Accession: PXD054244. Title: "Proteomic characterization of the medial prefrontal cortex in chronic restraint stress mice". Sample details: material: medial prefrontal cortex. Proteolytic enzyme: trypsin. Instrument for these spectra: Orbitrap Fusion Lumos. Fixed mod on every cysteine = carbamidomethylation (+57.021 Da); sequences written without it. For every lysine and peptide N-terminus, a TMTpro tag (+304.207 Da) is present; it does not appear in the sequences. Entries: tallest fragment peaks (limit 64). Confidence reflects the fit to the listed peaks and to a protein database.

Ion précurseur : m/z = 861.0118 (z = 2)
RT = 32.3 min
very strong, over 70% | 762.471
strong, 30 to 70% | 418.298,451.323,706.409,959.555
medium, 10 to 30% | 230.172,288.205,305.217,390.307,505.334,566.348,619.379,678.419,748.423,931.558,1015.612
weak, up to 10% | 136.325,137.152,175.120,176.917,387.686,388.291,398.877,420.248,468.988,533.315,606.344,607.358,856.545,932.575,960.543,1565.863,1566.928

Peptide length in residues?
It contains 12 residues.

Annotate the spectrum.
451.323 y1 +K; 566.348 y2 +D; 762.471 y4 +PV; 1015.612 y7 +PGV; 418.298 b1 +L; 505.334 b2 +S; 619.379 b4 +GG; 706.409 b5 +S; 959.555 b8 +PGV; 390.307 a1; 931.558 a8; 305.217 whole tag

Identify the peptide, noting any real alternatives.
LSGGSPGVPVDK, very strong

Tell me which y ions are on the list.
y1, y2, y4 and y7.

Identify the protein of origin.
Monofunctional C1-tetrahydrofolate synthase, mitochondrial (Mthfd1l, Q3V3R1), residues 299 to 310.

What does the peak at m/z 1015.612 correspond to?
For m/z 1015.612, the assignment is y7: the last 7 residues (PGVPVDK), charge 1+.

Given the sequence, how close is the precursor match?
From the calculated m/z, 861.0081, an error of +4.3 ppm follows.